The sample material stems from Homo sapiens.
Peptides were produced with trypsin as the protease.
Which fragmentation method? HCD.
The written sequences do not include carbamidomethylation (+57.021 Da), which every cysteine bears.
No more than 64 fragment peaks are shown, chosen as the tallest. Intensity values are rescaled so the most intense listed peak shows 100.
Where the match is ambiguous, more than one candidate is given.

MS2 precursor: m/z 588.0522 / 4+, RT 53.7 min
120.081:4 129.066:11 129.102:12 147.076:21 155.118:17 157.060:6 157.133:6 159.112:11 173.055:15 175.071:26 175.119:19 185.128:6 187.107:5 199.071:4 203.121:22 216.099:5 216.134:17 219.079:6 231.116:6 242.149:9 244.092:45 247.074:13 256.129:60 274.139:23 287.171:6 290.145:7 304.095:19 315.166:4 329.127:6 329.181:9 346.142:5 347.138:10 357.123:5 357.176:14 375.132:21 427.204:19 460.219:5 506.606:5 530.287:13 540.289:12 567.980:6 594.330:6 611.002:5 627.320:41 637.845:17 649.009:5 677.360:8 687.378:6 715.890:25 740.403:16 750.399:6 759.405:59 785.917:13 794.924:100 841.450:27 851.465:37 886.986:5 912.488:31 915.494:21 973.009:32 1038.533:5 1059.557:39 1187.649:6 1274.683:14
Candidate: SSVMDGAIASGVSKFATLSLHDR - 99%
Modifications: none | Molecular formula: C100H165N29O34S | Theoretical neutral mass: 2348.1794 Da | Bonds covered: 21 of 22 | Neutral mass: 2348.180 Da
Fragment matches: 175.119 (y1), 290.145 (y2), 427.204 (y3), 540.289 (y4), 627.320 (y5), 740.403 (y6), 841.450 (y7), 912.488 (y8), 1059.557 (y9), 530.287 (y9^2), 1187.649 (y10), 594.330 (y10^2), 1274.683 (y11), 637.845 (y11^2), 687.378 (y12^2), 715.890 (y13^2), 759.405 (y14^2), 506.606 (y14^3), 794.924 (y15^2), 851.465 (y16^2), 567.980 (y16^3), 886.986 (y17^2), 915.494 (y18^2), 973.009 (y19^2), 649.009 (y19^3), 1038.533 (y20^2), 175.071 (b2), 274.139 (b3), 750.399 (y14-18^2), 785.917 (y15-18^2), 157.060 (b2-18), 256.129 (b3-18), 147.076 (a2), 129.066 (internal GA), 157.133 (internal AI-28), 159.112 (internal SV-28), 173.055 (internal DG), 185.128 (internal AI), 187.107 (internal SV), 203.121 (internal VM-28), 216.099 (internal ASG), 216.134 (internal SK), 219.079 (internal MD-28), 231.116 (internal VM), 242.149 (internal GAI), 244.092 (internal DGA), 247.074 (internal MD), 304.095 (internal MDG), 315.166 (internal ASGV), 329.181 (internal IASG), 346.142 (internal VMD), 357.176 (internal DGAI), 375.132 (internal MDGA), 120.081 (F immonium)